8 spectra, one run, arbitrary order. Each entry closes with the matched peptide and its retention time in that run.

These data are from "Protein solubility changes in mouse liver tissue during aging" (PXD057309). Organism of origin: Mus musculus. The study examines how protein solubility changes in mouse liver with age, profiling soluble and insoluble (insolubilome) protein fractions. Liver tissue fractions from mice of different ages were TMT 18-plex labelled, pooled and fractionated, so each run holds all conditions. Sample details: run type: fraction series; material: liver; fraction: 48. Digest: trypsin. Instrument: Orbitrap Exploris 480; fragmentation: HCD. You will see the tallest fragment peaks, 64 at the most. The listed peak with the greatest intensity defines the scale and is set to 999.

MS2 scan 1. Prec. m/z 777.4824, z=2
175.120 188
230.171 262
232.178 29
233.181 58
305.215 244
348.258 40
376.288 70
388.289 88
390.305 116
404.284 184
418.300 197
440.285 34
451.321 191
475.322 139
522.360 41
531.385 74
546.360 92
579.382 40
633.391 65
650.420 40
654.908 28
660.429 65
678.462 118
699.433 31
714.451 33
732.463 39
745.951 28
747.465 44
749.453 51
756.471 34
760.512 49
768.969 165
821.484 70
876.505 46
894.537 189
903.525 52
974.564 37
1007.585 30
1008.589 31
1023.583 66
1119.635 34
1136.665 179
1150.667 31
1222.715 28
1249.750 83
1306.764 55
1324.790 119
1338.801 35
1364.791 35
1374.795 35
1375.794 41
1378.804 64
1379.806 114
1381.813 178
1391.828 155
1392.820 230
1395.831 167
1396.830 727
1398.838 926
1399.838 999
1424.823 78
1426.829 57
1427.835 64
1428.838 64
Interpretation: [TMTpro]-LLESEK[TMTpro]AR
ID confidence: 0.99
Other candidates: none
Fragment ions:
175.120 188 y1
230.171 262 n/a
232.178 29 n/a
233.181 58 n/a
305.215 244 cleaved tag
348.258 40 n/a
376.288 70 n/a
388.289 88 n/a
390.305 116 a1
404.284 184 n/a
418.300 197 b1
440.285 34 n/a
451.321 191 n/a
475.322 139 n/a
522.360 41 n/a
531.385 74 b2
546.360 92 n/a
579.382 40 n/a
633.391 65 n/a
650.420 40 n/a
654.908 28 b6++
660.429 65 b3
678.462 118 y3
699.433 31 n/a
714.451 33 n/a
732.463 39 n/a
745.951 28 n/a
747.465 44 b4
749.453 51 n/a
756.471 34 n/a
760.512 49 n/a
768.969 165 precursor-NH3++
821.484 70 n/a
876.505 46 b5
894.537 189 y5
903.525 52 n/a
974.564 37 n/a
1007.585 30 n/a
1008.589 31 n/a
1023.583 66 y6
1119.635 34 y7-NH3
1136.665 179 y7
1150.667 31 n/a
1222.715 28 n/a
1249.750 83 n/a
1306.764 55 n/a
1324.790 119 n/a
1338.801 35 n/a
1364.791 35 n/a
1374.795 35 n/a
1375.794 41 n/a
1378.804 64 n/a
1379.806 114 n/a
1381.813 178 n/a
1391.828 155 n/a
1392.820 230 n/a
1395.831 167 n/a
1396.830 727 n/a
1398.838 926 n/a
1399.838 999 n/a
1424.823 78 n/a
1426.829 57 n/a
1427.835 64 n/a
1428.838 64 n/a
RT (min): 19.7

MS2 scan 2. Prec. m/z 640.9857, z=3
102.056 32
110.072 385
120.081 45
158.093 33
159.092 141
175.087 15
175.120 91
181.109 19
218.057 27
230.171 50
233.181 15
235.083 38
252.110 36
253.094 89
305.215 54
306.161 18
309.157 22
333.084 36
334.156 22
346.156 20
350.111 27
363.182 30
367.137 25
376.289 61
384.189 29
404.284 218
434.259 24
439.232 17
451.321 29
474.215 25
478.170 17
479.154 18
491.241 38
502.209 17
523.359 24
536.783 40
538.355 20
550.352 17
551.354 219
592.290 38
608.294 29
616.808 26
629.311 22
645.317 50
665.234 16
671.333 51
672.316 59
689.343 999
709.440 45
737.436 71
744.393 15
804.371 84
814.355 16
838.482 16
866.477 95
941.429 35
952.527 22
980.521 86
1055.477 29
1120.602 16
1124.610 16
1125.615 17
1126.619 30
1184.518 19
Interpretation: [TMTpro]-VFWENHDPTQGMR
ID confidence: 0.99
Other candidates: none
Fragment ions:
102.056 32 E immonium
110.072 385 H immonium
120.081 45 F immonium
158.093 33 y1-NH3
159.092 141 W immonium
175.087 15 n/a
175.120 91 y1
181.109 19 n/a
218.057 27 n/a
230.171 50 n/a
233.181 15 n/a
235.083 38 n/a
252.110 36 internal NH
253.094 89 internal HD
305.215 54 cleaved tag
306.161 18 y2
309.157 22 n/a
333.084 36 n/a
334.156 22 internal FW
346.156 20 y3-NH3
350.111 27 n/a
363.182 30 y3
367.137 25 internal NHD
376.289 61 a1
384.189 29 internal PTQG
404.284 218 b1
434.259 24 n/a
439.232 17 n/a
451.321 29 n/a
474.215 25 y4-NH3
478.170 17 n/a
479.154 18 n/a
491.241 38 y4
502.209 17 n/a
523.359 24 a2
536.783 40 n/a
538.355 20 n/a
550.352 17 n/a
551.354 219 b2
592.290 38 y5
608.294 29 b7-NH3++
616.808 26 b7++
629.311 22 n/a
645.317 50 n/a
665.234 16 n/a
671.333 51 y6-H2O
672.316 59 y6-NH3
689.343 999 y6
709.440 45 a3
737.436 71 b3
744.393 15 n/a
804.371 84 y7
814.355 16 n/a
838.482 16 a4
866.477 95 b4
941.429 35 y8
952.527 22 a5
980.521 86 b5
1055.477 29 y9
1120.602 16 n/a
1124.610 16 n/a
1125.615 17 n/a
1126.619 30 n/a
1184.518 19 y10
RT (min): 32.7

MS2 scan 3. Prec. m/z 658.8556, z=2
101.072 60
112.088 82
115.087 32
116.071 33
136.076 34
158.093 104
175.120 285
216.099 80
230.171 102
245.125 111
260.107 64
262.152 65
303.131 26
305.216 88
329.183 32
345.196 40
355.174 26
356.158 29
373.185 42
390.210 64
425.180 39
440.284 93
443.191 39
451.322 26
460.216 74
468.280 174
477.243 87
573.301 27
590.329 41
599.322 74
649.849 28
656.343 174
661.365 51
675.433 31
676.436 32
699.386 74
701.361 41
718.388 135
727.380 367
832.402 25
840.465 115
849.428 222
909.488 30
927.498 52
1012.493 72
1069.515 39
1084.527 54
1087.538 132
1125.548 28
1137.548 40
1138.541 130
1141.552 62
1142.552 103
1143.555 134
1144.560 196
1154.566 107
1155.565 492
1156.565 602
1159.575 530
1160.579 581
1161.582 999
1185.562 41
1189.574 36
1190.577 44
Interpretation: [TMTpro]-YMGALSQSR
ID confidence: 0.99
Other candidates: none
Fragment ions:
101.072 60 Q immonium
112.088 82 R-NH3 immonium
115.087 32 n/a
116.071 33 n/a
136.076 34 Y immonium
158.093 104 y1-NH3
175.120 285 y1
216.099 80 n/a
230.171 102 n/a
245.125 111 y2-NH3
260.107 64 internal MGA
262.152 65 y2
303.131 26 internal SQS
305.216 88 cleaved tag
329.183 32 internal LSQ
345.196 40 n/a
355.174 26 n/a
356.158 29 n/a
373.185 42 y3-NH3
390.210 64 y3
425.180 39 n/a
440.284 93 a1
443.191 39 n/a
451.322 26 n/a
460.216 74 y4-NH3
468.280 174 b1
477.243 87 y4
573.301 27 y5-NH3
590.329 41 y5
599.322 74 b2
649.849 28 precursor-H2O++
656.343 174 b3
661.365 51 y6
675.433 31 n/a
676.436 32 n/a
699.386 74 a4
701.361 41 y7-NH3
718.388 135 y7
727.380 367 b4
832.402 25 y8-NH3
840.465 115 b5
849.428 222 y8
909.488 30 b6-H2O
927.498 52 b6
1012.493 72 n/a
1069.515 39 n/a
1084.527 54 n/a
1087.538 132 n/a
1125.548 28 n/a
1137.548 40 n/a
1138.541 130 n/a
1141.552 62 n/a
1142.552 103 n/a
1143.555 134 n/a
1144.560 196 n/a
1154.566 107 n/a
1155.565 492 n/a
1156.565 602 n/a
1159.575 530 n/a
1160.579 581 n/a
1161.582 999 n/a
1185.562 41 n/a
1189.574 36 n/a
1190.577 44 n/a
RT (min): 20.2

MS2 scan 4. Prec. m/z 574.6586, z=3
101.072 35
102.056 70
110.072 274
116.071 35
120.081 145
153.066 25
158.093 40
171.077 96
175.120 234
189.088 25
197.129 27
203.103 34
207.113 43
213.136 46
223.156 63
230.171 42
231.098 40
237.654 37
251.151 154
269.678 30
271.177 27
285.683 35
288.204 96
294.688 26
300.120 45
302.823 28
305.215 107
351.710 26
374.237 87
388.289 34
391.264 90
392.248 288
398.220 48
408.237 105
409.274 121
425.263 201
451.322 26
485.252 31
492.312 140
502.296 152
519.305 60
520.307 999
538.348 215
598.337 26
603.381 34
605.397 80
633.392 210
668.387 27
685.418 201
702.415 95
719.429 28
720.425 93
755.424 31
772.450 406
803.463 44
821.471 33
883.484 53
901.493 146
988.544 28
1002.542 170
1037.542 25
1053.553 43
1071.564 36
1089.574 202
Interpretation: [TMTpro]-SQISTESFLHLR
ID confidence: 0.99
Other candidates: none
Fragment ions:
101.072 35 Q immonium
102.056 70 E immonium
110.072 274 H immonium
116.071 35 n/a
120.081 145 F immonium
153.066 25 n/a
158.093 40 y1-NH3
171.077 96 internal ST-H2O
175.120 234 y1
189.088 25 internal ST
197.129 27 n/a
203.103 34 internal TE-CO
207.113 43 n/a
213.136 46 y3++
223.156 63 internal LH-CO
230.171 42 n/a
231.098 40 internal TE
237.654 37 n/a
251.151 154 internal LH
269.678 30 y4++
271.177 27 y2-NH3
285.683 35 n/a
288.204 96 y2
294.688 26 n/a
300.120 45 n/a
302.823 28 n/a
305.215 107 cleaved tag
351.710 26 n/a
374.237 87 n/a
388.289 34 n/a
391.264 90 n/a
392.248 288 b1
398.220 48 internal FLH
408.237 105 y3-NH3
409.274 121 n/a
425.263 201 y3
451.322 26 n/a
485.252 31 internal SFLH
492.312 140 a2
502.296 152 b2-H2O
519.305 60 n/a
520.307 999 b2
538.348 215 y4
598.337 26 n/a
603.381 34 n/a
605.397 80 a3
633.392 210 b3
668.387 27 y5-NH3
685.418 201 y5
702.415 95 b4-H2O
719.429 28 n/a
720.425 93 b4
755.424 31 y6-NH3
772.450 406 y6
803.463 44 b5-H2O
821.471 33 b5
883.484 53 y7-H2O
901.493 146 y7
988.544 28 n/a
1002.542 170 y8
1037.542 25 b7
1053.553 43 n/a
1071.564 36 y9-H2O
1089.574 202 y9
RT (min): 40.1

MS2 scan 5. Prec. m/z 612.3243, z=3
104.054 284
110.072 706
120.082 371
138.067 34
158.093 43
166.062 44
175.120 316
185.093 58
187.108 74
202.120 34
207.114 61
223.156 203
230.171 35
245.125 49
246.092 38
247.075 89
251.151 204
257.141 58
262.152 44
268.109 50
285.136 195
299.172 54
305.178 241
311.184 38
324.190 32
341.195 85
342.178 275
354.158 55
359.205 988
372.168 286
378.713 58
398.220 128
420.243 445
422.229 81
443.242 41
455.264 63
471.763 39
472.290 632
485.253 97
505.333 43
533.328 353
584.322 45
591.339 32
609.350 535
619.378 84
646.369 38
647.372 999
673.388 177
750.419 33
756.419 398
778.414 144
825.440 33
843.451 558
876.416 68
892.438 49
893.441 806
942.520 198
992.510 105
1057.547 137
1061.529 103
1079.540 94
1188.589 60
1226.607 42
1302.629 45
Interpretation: [TMTpro]-DLNMDVSFHLPSR
ID confidence: 0.99
Other candidates: none
Fragment ions:
104.054 284 M immonium
110.072 706 H immonium
120.082 371 F immonium
138.067 34 n/a
158.093 43 y1-NH3
166.062 44 n/a
175.120 316 y1
185.093 58 internal PS
187.108 74 internal VS
202.120 34 n/a
207.114 61 n/a
223.156 203 internal HL-CO
230.171 35 n/a
245.125 49 y2-NH3
246.092 38 internal NM
247.075 89 internal MD
251.151 204 internal HL
257.141 58 internal FH-CO
262.152 44 y2
268.109 50 n/a
285.136 195 internal FH
299.172 54 n/a
305.178 241 y5++
311.184 38 n/a
324.190 32 n/a
341.195 85 y3-H2O
342.178 275 y3-NH3
354.158 55 internal SFH-H2O
359.205 988 y3
372.168 286 internal SFH
378.713 58 y6++
398.220 128 internal FHL
420.243 445 b1
422.229 81 y7++
443.242 41 n/a
455.264 63 y4-NH3
471.763 39 y8++
472.290 632 y4
485.253 97 internal SFHL
505.333 43 a2
533.328 353 b2
584.322 45 n/a
591.339 32 y5-H2O
609.350 535 y5
619.378 84 a3
646.369 38 n/a
647.372 999 b3
673.388 177 n/a
750.419 33 a4
756.419 398 y6
778.414 144 b4
825.440 33 y7-H2O
843.451 558 y7
876.416 68 b5-NH3
892.438 49 n/a
893.441 806 b5
942.520 198 y8
992.510 105 b6
1057.547 137 y9
1061.529 103 b7-H2O
1079.540 94 b7
1188.589 60 y10
1226.607 42 b8
1302.629 45 y11
RT (min): 51.0

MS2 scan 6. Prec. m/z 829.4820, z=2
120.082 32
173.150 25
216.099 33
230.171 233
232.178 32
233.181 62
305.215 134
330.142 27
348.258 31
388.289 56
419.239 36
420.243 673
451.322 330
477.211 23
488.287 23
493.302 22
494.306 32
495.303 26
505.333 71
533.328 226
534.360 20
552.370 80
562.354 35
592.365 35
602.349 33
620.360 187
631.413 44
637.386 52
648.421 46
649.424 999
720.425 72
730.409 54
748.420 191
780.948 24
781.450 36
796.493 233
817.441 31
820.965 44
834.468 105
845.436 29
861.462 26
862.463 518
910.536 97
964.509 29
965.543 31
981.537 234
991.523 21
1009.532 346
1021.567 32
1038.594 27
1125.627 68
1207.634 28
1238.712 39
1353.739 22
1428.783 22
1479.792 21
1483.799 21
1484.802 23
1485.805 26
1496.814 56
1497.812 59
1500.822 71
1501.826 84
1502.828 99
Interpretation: [TMTpro]-DISQNFPTK[TMTpro]
ID confidence: 0.99
Other candidates: none
Fragment ions:
120.082 32 F immonium
173.150 25 n/a
216.099 33 internal SQ
230.171 233 n/a
232.178 32 n/a
233.181 62 n/a
305.215 134 cleaved tag
330.142 27 internal SQN
348.258 31 n/a
388.289 56 n/a
419.239 36 n/a
420.243 673 b1
451.322 330 y1
477.211 23 internal SQNF
488.287 23 n/a
493.302 22 n/a
494.306 32 n/a
495.303 26 n/a
505.333 71 a2
533.328 226 b2
534.360 20 y2-H2O
552.370 80 y2
562.354 35 n/a
592.365 35 a3
602.349 33 b3-H2O
620.360 187 b3
631.413 44 y3-H2O
637.386 52 n/a
648.421 46 n/a
649.424 999 y3
720.425 72 a4
730.409 54 b4-H2O
748.420 191 b4
780.948 24 n/a
781.450 36 n/a
796.493 233 y4
817.441 31 n/a
820.965 44 precursor-NH3++
834.468 105 a5
845.436 29 b5-NH3
861.462 26 n/a
862.463 518 b5
910.536 97 y5
964.509 29 n/a
965.543 31 n/a
981.537 234 a6
991.523 21 b6-H2O
1009.532 346 b6
1021.567 32 y6-NH3
1038.594 27 y6
1125.627 68 y7
1207.634 28 b8
1238.712 39 y8
1353.739 22 n/a
1428.783 22 n/a
1479.792 21 n/a
1483.799 21 n/a
1484.802 23 n/a
1485.805 26 n/a
1496.814 56 n/a
1497.812 59 n/a
1500.822 71 n/a
1501.826 84 n/a
1502.828 99 n/a
RT (min): 33.0

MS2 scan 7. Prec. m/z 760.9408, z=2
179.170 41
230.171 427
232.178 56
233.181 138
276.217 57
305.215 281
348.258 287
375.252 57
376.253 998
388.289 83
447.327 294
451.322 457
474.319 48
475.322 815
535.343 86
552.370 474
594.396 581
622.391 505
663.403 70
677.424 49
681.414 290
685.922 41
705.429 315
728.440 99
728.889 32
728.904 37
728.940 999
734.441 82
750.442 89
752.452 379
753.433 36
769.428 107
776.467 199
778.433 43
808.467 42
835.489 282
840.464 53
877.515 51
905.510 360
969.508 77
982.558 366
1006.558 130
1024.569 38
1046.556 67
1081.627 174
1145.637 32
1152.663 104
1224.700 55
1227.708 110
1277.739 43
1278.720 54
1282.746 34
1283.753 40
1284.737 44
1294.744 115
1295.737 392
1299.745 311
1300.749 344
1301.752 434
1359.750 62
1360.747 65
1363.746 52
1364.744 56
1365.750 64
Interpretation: [TMTpro]-AVFM[Oxidation]AETK[TMTpro]
ID confidence: 0.99
Other candidates: none
Fragment ions:
179.170 41 n/a
230.171 427 n/a
232.178 56 n/a
233.181 138 n/a
276.217 57 n/a
305.215 281 cleaved tag
348.258 287 a1
375.252 57 n/a
376.253 998 b1
388.289 83 n/a
447.327 294 a2
451.322 457 y1
474.319 48 n/a
475.322 815 b2
535.343 86 y2-NH3
552.370 474 y2
594.396 581 a3
622.391 505 b3
663.403 70 y3-H2O
677.424 49 n/a
681.414 290 y3
685.922 41 n/a
705.429 315 b4-CH4SO
728.440 99 n/a
728.889 32 n/a
728.904 37 n/a
728.940 999 precursor-CH4SO++
734.441 82 y4-H2O
750.442 89 n/a
752.452 379 y4
753.433 36 n/a
769.428 107 b4
776.467 199 b5-CH4SO
778.433 43 n/a
808.467 42 n/a
835.489 282 y5-CH4SO
840.464 53 b5
877.515 51 n/a
905.510 360 b6-CH4SO
969.508 77 b6
982.558 366 y6-CH4SO
1006.558 130 b7-CH4SO
1024.569 38 n/a
1046.556 67 y6
1081.627 174 y7-CH4SO
1145.637 32 n/a
1152.663 104 n/a
1224.700 55 n/a
1227.708 110 n/a
1277.739 43 n/a
1278.720 54 n/a
1282.746 34 n/a
1283.753 40 n/a
1284.737 44 n/a
1294.744 115 n/a
1295.737 392 n/a
1299.745 311 n/a
1300.749 344 n/a
1301.752 434 n/a
1359.750 62 n/a
1360.747 65 n/a
1363.746 52 n/a
1364.744 56 n/a
1365.750 64 n/a
RT (min): 27.8

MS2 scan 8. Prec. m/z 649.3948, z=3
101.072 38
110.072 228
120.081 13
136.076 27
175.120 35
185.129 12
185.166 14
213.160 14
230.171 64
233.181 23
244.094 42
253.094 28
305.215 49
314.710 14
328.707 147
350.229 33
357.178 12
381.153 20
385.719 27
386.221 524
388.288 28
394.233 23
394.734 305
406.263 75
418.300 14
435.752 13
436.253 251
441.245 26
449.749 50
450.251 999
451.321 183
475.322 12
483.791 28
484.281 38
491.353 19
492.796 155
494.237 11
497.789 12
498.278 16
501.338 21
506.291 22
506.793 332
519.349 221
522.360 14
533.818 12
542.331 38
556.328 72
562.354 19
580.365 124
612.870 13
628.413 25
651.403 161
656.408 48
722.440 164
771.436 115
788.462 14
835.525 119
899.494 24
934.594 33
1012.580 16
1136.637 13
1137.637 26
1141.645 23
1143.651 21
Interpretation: [TMTpro]-TLHDQLVLAAEK[TMTpro]
ID confidence: 0.99
Other candidates: none
Fragment ions:
101.072 38 Q immonium
110.072 228 H immonium
120.081 13 n/a
136.076 27 n/a
175.120 35 n/a
185.129 12 internal LA
185.166 14 internal LV-CO
213.160 14 internal LV
230.171 64 n/a
233.181 23 n/a
244.094 42 internal DQ
253.094 28 internal HD
305.215 49 cleaved tag
314.710 14 n/a
328.707 147 b3++
350.229 33 n/a
357.178 12 internal DQL
381.153 20 internal HDQ
385.719 27 n/a
386.221 524 b4++
388.288 28 n/a
394.233 23 n/a
394.734 305 n/a
406.263 75 b1
418.300 14 n/a
435.752 13 n/a
436.253 251 n/a
441.245 26 b5-H2O++
449.749 50 n/a
450.251 999 b5++
451.321 183 y1
475.322 12 n/a
483.791 28 n/a
484.281 38 n/a
491.353 19 a2
492.796 155 n/a
494.237 11 internal LHDQ
497.789 12 b6-H2O++
498.278 16 b6-NH3++
501.338 21 b2-H2O
506.291 22 n/a
506.793 332 b6++
519.349 221 b2
522.360 14 n/a
533.818 12 n/a
542.331 38 n/a
556.328 72 b7++
562.354 19 y2-H2O
580.365 124 y2
612.870 13 b8++
628.413 25 a3
651.403 161 y3
656.408 48 b3
722.440 164 y4
771.436 115 b4
788.462 14 n/a
835.525 119 y5
899.494 24 b5
934.594 33 y6
1012.580 16 b6
1136.637 13 n/a
1137.637 26 n/a
1141.645 23 n/a
1143.651 21 n/a
RT (min): 41.4